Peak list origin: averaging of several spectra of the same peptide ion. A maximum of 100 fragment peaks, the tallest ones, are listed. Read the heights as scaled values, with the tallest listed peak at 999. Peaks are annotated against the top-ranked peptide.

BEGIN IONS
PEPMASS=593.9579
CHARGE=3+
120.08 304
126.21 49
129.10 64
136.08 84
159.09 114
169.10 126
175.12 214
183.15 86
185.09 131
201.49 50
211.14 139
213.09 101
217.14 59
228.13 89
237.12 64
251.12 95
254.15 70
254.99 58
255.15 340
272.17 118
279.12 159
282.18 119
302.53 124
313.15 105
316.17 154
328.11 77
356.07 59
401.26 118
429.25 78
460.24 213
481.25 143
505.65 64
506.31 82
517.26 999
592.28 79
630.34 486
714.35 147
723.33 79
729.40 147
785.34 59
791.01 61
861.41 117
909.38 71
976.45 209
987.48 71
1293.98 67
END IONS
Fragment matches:
175.12  y1 +R
272.17  y2 +P
460.24  y4 +GM
517.26  y5 +G
630.34  y6 +L
729.40  y7 +V
279.12  b2 +MF
592.28  b5 +IEA
723.33  b6 +M
909.38  b8 +AD
255.15  y2-NH3
251.12  a2
228.13  internal-LGG
120.08  F immonium
Matches: {"MFIEAMADAAVLGGMPR": "99%"}
Modified residues: none
Formula: C77H126N20O22S3
Intensity explained: 53%
Bond coverage: 10 of 16
Source protein: Pyrroline-5-carboxylate reductase (proC, P0A9L8)
Location: 181-197
Taxon: Escherichia coli
Order not shown by the fragments: M1-F2, I3-A5, A7-D8, G14-M15

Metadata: The sample derives from Escherichia coli. How were the ions fragmented? By HCD.